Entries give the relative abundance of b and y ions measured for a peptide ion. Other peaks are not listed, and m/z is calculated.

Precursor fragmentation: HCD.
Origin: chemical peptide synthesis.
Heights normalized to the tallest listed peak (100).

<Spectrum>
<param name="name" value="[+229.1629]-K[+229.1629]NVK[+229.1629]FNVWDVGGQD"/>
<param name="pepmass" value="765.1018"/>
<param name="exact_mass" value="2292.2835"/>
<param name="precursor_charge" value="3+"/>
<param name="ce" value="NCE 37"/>
<mass>134.045 262.103 294.218 319.125 351.239 376.146 400.773 475.215 579.402 587.428 652.937 701.471 709.958 759.492 800.539 852.532 910.045 959.580 988.090 1016.601</mass>
<abundance>18 16 12 4 6 6 4 4 29 16 18 8 86 37 6 10 100 6 8 4</abundance>
<ion>"y1" "y2" "b1(2+)" "y3" "b2(2+)" "y4" "b3(2+)" "y5" "b4(2+)" "b1" "b5(2+)" "b2" "b6(2+)" "b7(2+)" "b3" "b8(2+)" "b9(2+)" "b10(2+)" "b11(2+)" "b12(2+)"</ion>
</Spectrum>

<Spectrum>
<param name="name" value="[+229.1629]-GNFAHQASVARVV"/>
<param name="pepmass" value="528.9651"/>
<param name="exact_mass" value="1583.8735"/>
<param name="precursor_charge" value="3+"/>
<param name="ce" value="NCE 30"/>
<mass>118.086 217.155 373.256 378.703 401.235 415.248 442.732 444.293 478.251 483.778 519.296 521.767 543.361 548.303 571.301 606.820 619.340 630.393 701.430 756.399 829.489 966.548</mass>
<abundance>2 1 3 72 7 3 96 15 42 30 2 12 12 30 2 3 100 50 91 24 53 6</abundance>
<ion>"y1" "y2" "y3" "b5(2+)" "b2" "y8(2+)" "b6(2+)" "y4" "b7(2+)" "y9(2+)" "y10(2+)" "b8(2+)" "y5" "b3" "b9(2+)" "b10(2+)" "b4" "y6" "y7" "b5" "y8" "y9"</ion>
</Spectrum>

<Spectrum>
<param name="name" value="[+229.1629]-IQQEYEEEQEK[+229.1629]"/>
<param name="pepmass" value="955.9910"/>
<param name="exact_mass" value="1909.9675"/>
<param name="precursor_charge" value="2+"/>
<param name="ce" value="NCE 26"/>
<mass>343.254 376.276 471.313 505.318 599.371 633.377 728.414 762.419 784.867 891.477 1020.520 1149.562 1183.568 1278.605 1312.611 1406.664 1440.669 1535.706 1568.728</mass>
<abundance>100 90 56 32 33 54 63 47 6 77 69 36 60 39 31 22 30 44 68</abundance>
<ion>"b1" "y1" "b2" "y2" "b3" "y3" "b4" "y4" "y10(2+)" "b5" "b6" "b7" "y7" "b8" "y8" "b9" "y9" "b10" "y10"</ion>
</Spectrum>

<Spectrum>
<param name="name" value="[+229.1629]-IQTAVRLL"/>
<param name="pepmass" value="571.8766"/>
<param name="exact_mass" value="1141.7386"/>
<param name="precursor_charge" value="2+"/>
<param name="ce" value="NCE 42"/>
<mass>132.102 245.186 286.200 343.254 401.287 449.787 471.313 500.355 571.393 643.398 672.440 742.466 800.499</mass>
<abundance>7 19 1 49 36 61 43 9 28 100 17 38 48</abundance>
<ion>"y1" "y2" "y5(2+)" "b1" "y3" "b6(2+)" "b2" "y4" "y5" "b4" "y6" "b5" "y7"</ion>
</Spectrum>

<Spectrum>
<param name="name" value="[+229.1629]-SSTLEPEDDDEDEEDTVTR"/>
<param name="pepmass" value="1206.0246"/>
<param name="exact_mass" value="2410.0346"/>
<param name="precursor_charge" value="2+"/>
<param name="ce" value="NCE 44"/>
<mass>175.119 276.167 317.202 375.235 404.234 476.283 505.282 591.310 618.366 720.352 747.409 849.395 964.422 1093.464 1208.491 1323.518 1438.545 1664.641</mass>
<abundance>55 15 40 14 55 100 93 14 40 12 52 39 8 22 14 9 6 7</abundance>
<ion>"y1" "y2" "b1" "y3" "b2" "y4" "b3" "y5" "b4" "y6" "b5" "y7" "y8" "y9" "y10" "y11" "y12" "y14"</ion>
</Spectrum>

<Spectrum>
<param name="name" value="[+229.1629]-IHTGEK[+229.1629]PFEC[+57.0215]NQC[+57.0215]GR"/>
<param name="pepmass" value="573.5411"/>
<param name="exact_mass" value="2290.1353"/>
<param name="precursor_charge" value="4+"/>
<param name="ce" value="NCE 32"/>
<mass>175.119 196.589 232.140 240.660 291.184 319.695 343.254 375.566 384.216 392.171 397.655 407.917 456.940 480.313 499.954 520.230 562.845 581.361</mass>
<abundance>27 1 27 46 27 32 92 55 36 42 1 15 6 64 5 29 100 6</abundance>
<ion>"y1" "y3(2+)" "y2" "b2(2+)" "b3(2+)" "b4(2+)" "b1" "b6(3+)" "b5(2+)" "y3" "y6(2+)" "b7(3+)" "b8(3+)" "b2" "b9(3+)" "y4" "b6(2+)" "b3"</ion>
</Spectrum>

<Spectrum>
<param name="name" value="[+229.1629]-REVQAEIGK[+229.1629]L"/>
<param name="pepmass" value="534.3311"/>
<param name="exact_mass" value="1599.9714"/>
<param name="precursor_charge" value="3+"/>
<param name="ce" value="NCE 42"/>
<mass>132.102 193.639 258.161 307.695 371.724 386.271 407.243 471.764 489.360 515.314 528.306 546.381 556.817 614.382 659.465 742.441 788.508 813.478 859.545 942.521 987.604 1055.605 1086.672 1112.626</mass>
<abundance>3 5 17 8 34 6 17 63 15 6 6 100 6 13 36 9 12 6 10 25 1 3 1 7</abundance>
<ion>"y1" "b1(2+)" "b2(2+)" "b3(2+)" "b4(2+)" "b1" "b5(2+)" "b6(2+)" "y2" "b2" "b7(2+)" "y3" "b8(2+)" "b3" "y4" "b4" "y5" "b5" "y6" "b6" "y7" "b7" "y8" "b8"</ion>
</Spectrum>

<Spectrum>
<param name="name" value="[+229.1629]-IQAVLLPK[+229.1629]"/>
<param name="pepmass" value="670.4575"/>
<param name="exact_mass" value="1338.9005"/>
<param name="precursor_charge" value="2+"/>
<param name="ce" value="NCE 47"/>
<mass>343.254 376.276 471.313 473.328 542.350 586.413 641.418 699.497 754.502 867.586</mass>
<abundance>52 33 74 100 78 9 56 3 22 3</abundance>
<ion>"b1" "y1" "b2" "y2" "b3" "y3" "b4" "y4" "b5" "b6"</ion>
</Spectrum>

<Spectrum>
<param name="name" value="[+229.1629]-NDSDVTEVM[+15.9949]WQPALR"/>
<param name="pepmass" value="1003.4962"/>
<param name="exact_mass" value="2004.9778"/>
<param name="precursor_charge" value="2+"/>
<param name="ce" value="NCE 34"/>
<mass>175.119 344.213 456.293 459.240 546.272 584.352 661.299 760.367 770.431 861.415 990.458 1089.526</mass>
<abundance>43 29 43 86 14 14 100 29 14 14 36 29</abundance>
<ion>"y1" "b1" "y4" "b2" "b3" "y5" "b4" "b5" "y6" "b6" "b7" "b8"</ion>
</Spectrum>

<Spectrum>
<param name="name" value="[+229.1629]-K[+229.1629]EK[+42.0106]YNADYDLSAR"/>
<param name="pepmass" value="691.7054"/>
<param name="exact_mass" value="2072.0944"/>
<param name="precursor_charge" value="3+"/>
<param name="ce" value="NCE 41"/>
<mass>175.119 246.156 294.218 333.188 358.739 443.792 446.272 525.323 561.299 582.345 587.428 617.863 675.377 716.471 724.362 756.909 814.422 839.389 886.576 910.427 949.999 1024.469 1049.640 1187.533 1357.638 1486.681</mass>
<abundance>51 8 4 10 25 36 100 15 6 40 7 10 54 7 42 3 33 8 4 8 3 9 3 6 5 3</abundance>
<ion>"y1" "y2" "b1(2+)" "y3" "b2(2+)" "b3(2+)" "y4" "b4(2+)" "y5" "b5(2+)" "b1" "b6(2+)" "b7(2+)" "b2" "y6" "b8(2+)" "b9(2+)" "y7" "b3" "y8" "b12(2+)" "y9" "b4" "y10" "y11" "y12"</ion>
</Spectrum>

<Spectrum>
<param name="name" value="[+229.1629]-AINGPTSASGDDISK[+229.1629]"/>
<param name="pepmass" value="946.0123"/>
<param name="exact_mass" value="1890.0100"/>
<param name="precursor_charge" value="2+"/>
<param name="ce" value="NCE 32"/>
<mass>301.207 376.276 414.291 463.308 528.334 576.392 585.356 605.312 653.838 691.419 739.370 783.456 795.912 806.446 863.467 870.488 941.525 950.499 1021.536 1028.557 1085.579 1108.568 1200.606 1209.616 1306.669 1315.633 1363.690 1428.717 1477.733 1515.749 1590.817</mass>
<abundance>100 42 88 61 76 92 50 2 6 68 3 17 2 9 29 21 24 50 29 14 5 23 35 8 35 53 47 12 45 9 18</abundance>
<ion>"b1" "y1" "b2" "y2" "b3" "y3" "b4" "y10(2+)" "y11(2+)" "y4" "y13(2+)" "b6" "y14(2+)" "y5" "y6" "b7" "b8" "y7" "y8" "b9" "b10" "y9" "b11" "y10" "y11" "b12" "y12" "b13" "y13" "b14" "y14"</ion>
</Spectrum>